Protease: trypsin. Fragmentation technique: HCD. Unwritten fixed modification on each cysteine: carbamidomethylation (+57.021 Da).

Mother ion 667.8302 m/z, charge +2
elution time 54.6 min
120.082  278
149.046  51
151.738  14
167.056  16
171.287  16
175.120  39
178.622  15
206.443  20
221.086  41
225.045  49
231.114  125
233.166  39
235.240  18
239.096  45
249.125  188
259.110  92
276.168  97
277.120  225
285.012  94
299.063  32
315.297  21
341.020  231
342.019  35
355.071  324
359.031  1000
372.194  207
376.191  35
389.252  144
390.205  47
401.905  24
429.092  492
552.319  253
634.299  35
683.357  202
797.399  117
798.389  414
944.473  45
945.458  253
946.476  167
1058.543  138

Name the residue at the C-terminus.
R = arginine.

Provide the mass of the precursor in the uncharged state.
It comes to 1333.646 Da, via (m/z − 1.00728) × 2.

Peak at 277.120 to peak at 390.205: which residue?
They sit 113.085 apart, and that matches leucine or isoleucine (L/I) (residue mass 113.084).

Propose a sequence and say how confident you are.
EFLFN(deam)MYLTR
Probability correct: 0.99

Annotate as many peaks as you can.
175.120 [y1 +R], 276.168 [y2 +T], 389.252 [y3 +L], 552.319 [y4 +Y], 683.357 [y5 +M], 798.389 [y6 +N(deam)], 945.458 [y7 +F], 1058.543 [y8 +L], 277.120 [b2 +EF], 390.205 [b3 +L], 259.110 [b2-H2O], 372.194 [b3-H2O], 249.125 [a2], 376.191 [int LFN(deam)], 120.082 [imm. F]